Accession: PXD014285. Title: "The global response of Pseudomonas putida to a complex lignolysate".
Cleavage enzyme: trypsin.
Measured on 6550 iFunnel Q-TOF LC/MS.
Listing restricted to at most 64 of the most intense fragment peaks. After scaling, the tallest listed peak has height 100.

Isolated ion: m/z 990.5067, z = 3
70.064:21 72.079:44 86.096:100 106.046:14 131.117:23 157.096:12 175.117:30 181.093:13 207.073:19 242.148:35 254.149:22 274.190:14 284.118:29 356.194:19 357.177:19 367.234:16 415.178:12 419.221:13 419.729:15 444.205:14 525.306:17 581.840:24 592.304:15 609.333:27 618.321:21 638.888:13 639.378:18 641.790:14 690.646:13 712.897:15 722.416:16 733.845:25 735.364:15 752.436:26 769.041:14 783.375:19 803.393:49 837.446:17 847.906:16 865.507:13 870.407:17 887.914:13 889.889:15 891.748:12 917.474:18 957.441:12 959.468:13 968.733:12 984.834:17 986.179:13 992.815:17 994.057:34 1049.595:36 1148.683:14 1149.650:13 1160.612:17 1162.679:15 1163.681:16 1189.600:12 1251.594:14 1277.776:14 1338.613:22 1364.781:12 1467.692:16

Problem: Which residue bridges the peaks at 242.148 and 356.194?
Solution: Observed 114.046, residue mass 114.043, matched to asparagine (N).

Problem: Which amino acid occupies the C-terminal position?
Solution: Arginine [R].

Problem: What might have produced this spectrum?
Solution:
1. LQNPGVIDLVLIEVQSGDYLGEDDIVR	99%

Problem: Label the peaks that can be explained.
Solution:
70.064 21 imm(P)
72.079 44 imm(V)
86.096 100 imm(L/I)
106.046 14 ?
131.117 23 ?
157.096 12 internal GV
175.117 30 y1+
181.093 13 ?
207.073 19 ?
242.148 35 b2+
254.149 22 internal PGV
274.190 14 y2+
284.118 29 ?
356.194 19 b3+
357.177 19 internal EVQ
367.234 16 internal PGVI
415.178 12 ?
419.221 13 ?
419.729 15 ?
444.205 14 internal EVQS
525.306 17 ?
581.840 24 ?
592.304 15 b6-NH3+
609.333 27 b6+
618.321 21 ?
638.888 13 ?
639.378 18 ?
641.790 14 ?
690.646 13 ?
712.897 15 ?
722.416 16 b7+
733.845 25 y13++
735.364 15 ?
752.436 26 ?
769.041 14 ?
783.375 19 y14++
803.393 49 y7+
837.446 17 b8+
847.906 16 y15++
865.507 13 ?
870.407 17 ?
887.914 13 ?
889.889 15 ?
891.748 12 ?
917.474 18 ?
957.441 12 ?
959.468 13 ?
968.733 12 ?
984.834 17 prec-NH3+++
986.179 13 ?
992.815 17 ?
994.057 34 ?
1049.595 36 b10+
1148.683 14 ?
1149.650 13 ?
1160.612 17 ?
1162.679 15 b11+
1163.681 16 b11+ isotope
1189.600 12 ?
1251.594 14 y11+
1277.776 14 ?
1338.613 22 y12+
1364.781 12 ?
1467.692 16 ?

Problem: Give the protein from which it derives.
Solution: Alginate biosynthesis protein AlgA (PP_1776, Q88M00), residues 444 to 470.